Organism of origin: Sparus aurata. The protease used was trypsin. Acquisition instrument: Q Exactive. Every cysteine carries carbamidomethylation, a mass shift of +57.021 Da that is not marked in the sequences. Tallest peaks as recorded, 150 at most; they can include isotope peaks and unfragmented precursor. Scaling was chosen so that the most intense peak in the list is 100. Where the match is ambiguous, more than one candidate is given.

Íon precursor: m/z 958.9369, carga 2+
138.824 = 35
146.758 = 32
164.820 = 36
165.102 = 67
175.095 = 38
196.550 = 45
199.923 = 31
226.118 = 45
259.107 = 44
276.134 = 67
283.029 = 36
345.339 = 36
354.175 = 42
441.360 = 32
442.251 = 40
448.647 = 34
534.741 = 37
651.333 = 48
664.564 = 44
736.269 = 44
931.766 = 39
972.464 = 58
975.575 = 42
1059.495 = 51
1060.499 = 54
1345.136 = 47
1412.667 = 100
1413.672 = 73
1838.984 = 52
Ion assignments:
| m/z | ion |
|---|---|
| 259.107 | b2-17 |
| 276.134 | b2 |
| 354.175 | int(PQQ) |
| 651.333 | y5 |
| 972.464 | y8 |
| 1059.495 | y9 |
| 1060.499 | y9 M+1 |
| 1412.667 | y12 |
| 1413.672 | y12 M+1 |
Suggested sequence: FQDNPQQSYSAEFEVK
Chance of being right: 90%
Elemental formula: C85H121N21O30 | Share of listed intensity explained: 40% | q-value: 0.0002 | Source protein: NTR domain-containing protein (LOC115582863, A0A671Y7M8)